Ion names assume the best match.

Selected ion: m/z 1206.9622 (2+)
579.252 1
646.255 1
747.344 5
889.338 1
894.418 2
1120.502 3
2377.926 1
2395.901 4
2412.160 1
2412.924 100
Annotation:
579.252: y5
747.344: y7
894.418: y8
1120.502: y10
646.255: b5
889.338: b7
2412.924: precursor
Likeliest peptide: C[Carbamidomethyl]EQDINEC[Carbamidomethyl]EDPEFPAGC[Carbamidomethyl]SQK
Chance of being right: 0.90
Chemical formula: C96H145N27O40S3 | Precursor error: -8.5 ppm | Neutral mass: 2411.910 Da

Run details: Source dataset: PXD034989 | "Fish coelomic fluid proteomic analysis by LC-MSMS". For digestion, trypsin was used. Data acquired on timsTOF Pro.